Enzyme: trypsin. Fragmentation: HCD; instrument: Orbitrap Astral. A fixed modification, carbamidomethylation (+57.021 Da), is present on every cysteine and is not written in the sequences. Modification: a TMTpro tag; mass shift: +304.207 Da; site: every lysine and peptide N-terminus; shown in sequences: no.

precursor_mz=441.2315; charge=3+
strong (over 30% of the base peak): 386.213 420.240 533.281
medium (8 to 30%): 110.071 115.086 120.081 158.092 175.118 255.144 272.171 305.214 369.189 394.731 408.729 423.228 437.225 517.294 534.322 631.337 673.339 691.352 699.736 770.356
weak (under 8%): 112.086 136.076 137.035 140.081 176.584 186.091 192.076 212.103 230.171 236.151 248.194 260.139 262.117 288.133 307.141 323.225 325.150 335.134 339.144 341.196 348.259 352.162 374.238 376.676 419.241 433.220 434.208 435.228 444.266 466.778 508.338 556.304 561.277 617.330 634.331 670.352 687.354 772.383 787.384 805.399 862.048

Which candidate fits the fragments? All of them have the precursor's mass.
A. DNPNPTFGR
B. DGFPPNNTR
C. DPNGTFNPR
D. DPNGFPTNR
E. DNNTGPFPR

Answer C: DPNGTFNPR.

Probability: 99%
Fragment matches: 175.118 -> y1; 272.171 -> y2; 386.213 -> y3; 533.281 -> y4; 634.331 -> y5; 691.352 -> y6; 805.399 -> y7; 420.240 -> b1; 517.294 -> b2; 631.337 -> b3; 158.092 -> y1-NH3; 255.144 -> y2-NH3; 369.189 -> y3-NH3; 673.339 -> y6-H2O; 787.384 -> y7-H2O; 670.352 -> b4-H2O; 772.383 -> b5-NH3; 435.228 -> p-H2O+++; 212.103 -> PN internal; 262.117 -> FN internal; 112.086 -> imm. R-NH3; 120.081 -> imm. F; 305.214 -> cleaved tag